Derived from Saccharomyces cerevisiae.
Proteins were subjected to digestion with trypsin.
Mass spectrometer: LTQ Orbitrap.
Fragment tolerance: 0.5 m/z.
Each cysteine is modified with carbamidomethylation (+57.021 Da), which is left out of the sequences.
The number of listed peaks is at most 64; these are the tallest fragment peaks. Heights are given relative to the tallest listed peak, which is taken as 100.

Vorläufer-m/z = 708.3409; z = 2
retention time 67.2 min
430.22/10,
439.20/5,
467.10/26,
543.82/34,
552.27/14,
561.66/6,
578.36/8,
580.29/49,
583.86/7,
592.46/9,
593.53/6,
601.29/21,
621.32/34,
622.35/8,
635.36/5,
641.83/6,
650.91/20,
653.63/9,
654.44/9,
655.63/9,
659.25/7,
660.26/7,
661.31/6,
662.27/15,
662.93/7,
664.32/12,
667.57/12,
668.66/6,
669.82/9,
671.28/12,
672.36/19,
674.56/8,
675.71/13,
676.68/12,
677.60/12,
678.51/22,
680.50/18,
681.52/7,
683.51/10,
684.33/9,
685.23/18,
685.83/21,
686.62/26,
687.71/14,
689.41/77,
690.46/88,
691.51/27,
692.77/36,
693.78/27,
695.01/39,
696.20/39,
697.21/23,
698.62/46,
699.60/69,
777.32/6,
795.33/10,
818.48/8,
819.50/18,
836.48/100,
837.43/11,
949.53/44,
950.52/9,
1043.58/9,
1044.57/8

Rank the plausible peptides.
#1 DVDHIQSPMFAR, probability 99%

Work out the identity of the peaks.
a4: 439.20
b4: 467.10
y9++: 543.82
a5: 552.27
b5: 580.29
y10++: 601.29
y5: 621.32
y5 isotope: 622.35
y11-H2O++: 641.83
y11++: 650.91
parent-H2O++: 699.60
b7-H2O: 777.32
b7: 795.33
y7: 836.48
y7 isotope: 837.43
y8: 949.53
y8 isotope: 950.52